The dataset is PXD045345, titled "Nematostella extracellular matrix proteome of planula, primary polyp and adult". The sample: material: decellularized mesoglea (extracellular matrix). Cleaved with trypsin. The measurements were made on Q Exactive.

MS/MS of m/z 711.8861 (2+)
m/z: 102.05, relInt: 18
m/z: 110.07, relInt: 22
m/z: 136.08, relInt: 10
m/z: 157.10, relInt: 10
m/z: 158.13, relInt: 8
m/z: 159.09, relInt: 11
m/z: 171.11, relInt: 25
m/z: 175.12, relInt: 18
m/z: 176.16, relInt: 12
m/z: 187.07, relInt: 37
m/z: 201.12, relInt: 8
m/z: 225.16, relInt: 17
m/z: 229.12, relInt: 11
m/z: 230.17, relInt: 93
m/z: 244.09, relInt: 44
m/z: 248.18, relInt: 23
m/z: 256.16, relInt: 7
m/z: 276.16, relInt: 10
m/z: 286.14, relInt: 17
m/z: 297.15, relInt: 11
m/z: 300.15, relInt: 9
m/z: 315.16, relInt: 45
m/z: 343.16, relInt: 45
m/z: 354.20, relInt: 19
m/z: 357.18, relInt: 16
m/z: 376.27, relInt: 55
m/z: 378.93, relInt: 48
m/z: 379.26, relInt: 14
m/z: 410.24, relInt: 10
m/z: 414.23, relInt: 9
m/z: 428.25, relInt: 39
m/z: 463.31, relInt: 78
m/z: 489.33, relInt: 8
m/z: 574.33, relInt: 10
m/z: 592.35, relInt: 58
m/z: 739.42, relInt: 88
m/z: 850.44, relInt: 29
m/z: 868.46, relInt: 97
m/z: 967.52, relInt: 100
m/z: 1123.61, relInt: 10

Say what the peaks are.
376.27	y1
463.31	y2
592.35	y3
739.42	y4
868.46	y5
967.52	y6
1123.61	y8
171.11	b2
300.15	b3
357.18	b4
574.33	y3-H2O
850.44	y5-H2O
157.10	int GV
187.07	int GE
201.12	int VE-CO
229.12	int VE
244.09	int GEG
256.16	int GVV
286.14	int EGV
343.16	int GEGV
102.05	imm(E)
230.17	whole tag

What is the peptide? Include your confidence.
IGEGVVEFESK[+229.1629] (firm, 99%)

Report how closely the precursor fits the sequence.
Error in ppm: -2.0 (calculated m/z 711.8875).

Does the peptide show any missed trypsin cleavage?
No missed sites.

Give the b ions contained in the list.
b2, b3 and b4.